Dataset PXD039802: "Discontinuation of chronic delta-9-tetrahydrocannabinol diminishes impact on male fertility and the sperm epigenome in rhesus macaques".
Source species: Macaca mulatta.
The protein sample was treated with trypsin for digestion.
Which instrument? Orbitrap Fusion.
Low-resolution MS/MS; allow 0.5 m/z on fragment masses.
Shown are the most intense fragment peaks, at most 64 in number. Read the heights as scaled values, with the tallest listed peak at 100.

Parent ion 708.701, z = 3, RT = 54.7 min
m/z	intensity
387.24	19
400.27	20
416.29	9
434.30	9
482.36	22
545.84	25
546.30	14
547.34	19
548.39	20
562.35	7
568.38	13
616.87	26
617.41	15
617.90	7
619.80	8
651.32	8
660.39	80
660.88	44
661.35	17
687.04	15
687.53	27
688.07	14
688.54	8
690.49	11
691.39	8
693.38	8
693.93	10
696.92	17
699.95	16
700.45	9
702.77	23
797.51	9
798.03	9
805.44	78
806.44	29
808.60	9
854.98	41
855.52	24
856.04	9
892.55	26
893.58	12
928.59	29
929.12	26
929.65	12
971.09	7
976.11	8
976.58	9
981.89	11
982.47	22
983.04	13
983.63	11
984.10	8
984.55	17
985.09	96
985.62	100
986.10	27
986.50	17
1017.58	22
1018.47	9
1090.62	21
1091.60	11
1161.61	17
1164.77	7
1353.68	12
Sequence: [TMTpro]-EQQDSPGDK[TMTpro]DFLH
Confidence in the match: high, 99%
Alternative assignments: n/a
Modifications: a TMTpro tag on the N-terminus and a TMTpro tag on K9
Intensity explained: 42%
Cleavages seen: 11 of 12
Observed mass: 2123.081 Da
Peptide ends: one end was not made by the enzyme
Residues the ladder does not order: G7-D8
Peak annotations:
416.29  y3 +FLH
482.36  y5 2+ +K[TMTpro]D
568.38  y7 2+ +GD
616.87  y8 2+ +P
660.39  y9 2+ +S
434.30  b1 +[TMTpro]-E
562.35  b2 +Q
690.49  b3 +Q
805.44  b4 +D
892.55  b5 +S
1161.61  b8 +PGD
797.51  b9 2+ +K[TMTpro]
854.98  b10 2+ +D
928.59  b11 2+ +F
985.09  b12 2+ +L
651.32  y9-H2O 2+
976.11  b12-H2O 2+
702.77  parent-H2O 3+
806.44  b4 isotope
893.58  b5 isotope